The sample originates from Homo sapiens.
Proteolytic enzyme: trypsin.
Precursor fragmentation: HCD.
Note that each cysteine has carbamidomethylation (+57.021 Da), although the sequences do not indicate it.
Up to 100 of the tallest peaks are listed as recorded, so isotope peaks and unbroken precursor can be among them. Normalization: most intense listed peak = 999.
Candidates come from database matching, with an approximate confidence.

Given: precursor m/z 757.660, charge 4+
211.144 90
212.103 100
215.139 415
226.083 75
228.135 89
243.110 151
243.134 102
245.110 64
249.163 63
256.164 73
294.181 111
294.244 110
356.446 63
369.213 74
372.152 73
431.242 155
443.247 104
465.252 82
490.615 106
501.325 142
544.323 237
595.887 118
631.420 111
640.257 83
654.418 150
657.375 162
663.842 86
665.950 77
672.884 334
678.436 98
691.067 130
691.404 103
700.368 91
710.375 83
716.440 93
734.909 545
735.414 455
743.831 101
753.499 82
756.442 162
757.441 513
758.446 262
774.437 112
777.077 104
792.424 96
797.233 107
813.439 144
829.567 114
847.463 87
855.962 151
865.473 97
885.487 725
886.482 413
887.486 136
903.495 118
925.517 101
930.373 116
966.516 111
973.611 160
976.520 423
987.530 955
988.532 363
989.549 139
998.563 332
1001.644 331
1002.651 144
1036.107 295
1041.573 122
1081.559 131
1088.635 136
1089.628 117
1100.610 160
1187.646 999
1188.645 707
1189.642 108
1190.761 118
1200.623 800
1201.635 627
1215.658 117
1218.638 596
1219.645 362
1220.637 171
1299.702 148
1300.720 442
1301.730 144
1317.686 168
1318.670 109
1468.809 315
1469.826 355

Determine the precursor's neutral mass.
It comes to 3026.611 Da, via (m/z − 1.00728) × 4.

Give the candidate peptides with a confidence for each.
ELYLRVELSDVQNPAISITENVLHFK - almost certain

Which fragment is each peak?
294.181 → y2 +FK
431.242 → y3 +H
544.323 → y4 +L
215.139 → y5 3+ +V
987.530 → y8 +TEN
1100.610 → y9 +I
1187.646 → y10 +S
1300.720 → y11 +I
1468.809 → y13 +PA
734.909 → y13 2+
855.962 → y15 2+ +QN
243.134 → b2 +EL
774.437 → b6
903.495 → b7 +E
1218.638 → b10 +LSD
1317.686 → b11 +V
847.463 → y15-NH3 2+
657.375 → b5-H2O
885.487 → b7-H2O
443.247 → b7-H2O 2+
998.563 → b8-H2O
1200.623 → b10-H2O
1299.702 → b11-H2O
212.103 → int NP
228.135 → int VQ
243.110 → int QN
369.213 → int PAIS
735.414 → y13 2+ 13C
988.532 → y8 13C
1188.645 → y10 13C
1189.642 → y10 13C2
1201.635 → b10-H2O 13C
1219.645 → b10 13C
1301.730 → y11 13C

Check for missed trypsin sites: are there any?
missed=1; after R5.